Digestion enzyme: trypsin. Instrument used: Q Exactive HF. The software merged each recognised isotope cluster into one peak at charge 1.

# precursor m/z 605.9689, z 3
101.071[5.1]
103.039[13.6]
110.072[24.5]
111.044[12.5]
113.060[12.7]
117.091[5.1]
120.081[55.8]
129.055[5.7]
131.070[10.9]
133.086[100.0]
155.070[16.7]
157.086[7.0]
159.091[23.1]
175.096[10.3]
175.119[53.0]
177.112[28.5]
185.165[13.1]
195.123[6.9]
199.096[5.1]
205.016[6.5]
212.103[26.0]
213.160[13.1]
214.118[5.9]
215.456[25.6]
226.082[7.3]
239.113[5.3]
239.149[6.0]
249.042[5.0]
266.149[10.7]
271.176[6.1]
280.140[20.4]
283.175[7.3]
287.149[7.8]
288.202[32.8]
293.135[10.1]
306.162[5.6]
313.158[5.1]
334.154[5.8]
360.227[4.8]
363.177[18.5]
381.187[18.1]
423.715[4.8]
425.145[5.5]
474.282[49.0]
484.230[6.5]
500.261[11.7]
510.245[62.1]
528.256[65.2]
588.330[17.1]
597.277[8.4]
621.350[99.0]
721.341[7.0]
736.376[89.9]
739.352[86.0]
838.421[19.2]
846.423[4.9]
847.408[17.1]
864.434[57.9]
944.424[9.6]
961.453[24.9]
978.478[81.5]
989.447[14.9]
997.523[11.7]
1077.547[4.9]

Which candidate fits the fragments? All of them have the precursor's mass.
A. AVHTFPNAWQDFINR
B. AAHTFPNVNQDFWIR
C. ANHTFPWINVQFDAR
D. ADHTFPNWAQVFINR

Answer: B
The number of matched b and y ions is 3 for A, 14 for B, 1 for C and 1 for D.

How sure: 0.99
Ion assignments: 101.07 -> imm Q | 110.07 -> imm H | 120.08 -> imm F | 159.09 -> imm W | 175.12 -> y1 | 212.10 -> int. PN | 214.12 -> int. NV | 239.11 -> int. HT | 271.18 -> y2-NH3 | 280.14 -> b3 | 288.20 -> y2 | 306.16 -> int. FW-CO | 313.16 -> b6++ | 334.15 -> int. FW | 363.18 -> b4-H2O | 381.19 -> b4 | 423.72 -> y6-H2O++ | 474.28 -> y3 | 500.26 -> a5 | 510.25 -> b5-H2O | 528.26 -> b5 | 621.35 -> y4 | 721.34 -> b7-H2O | 736.38 -> y5 | 739.35 -> b7 | 838.42 -> b8 | 846.42 -> y6-H2O | 847.41 -> y6-NH3 | 864.43 -> y6 | 961.45 -> y7-NH3 | 978.48 -> y7 | 1077.55 -> y8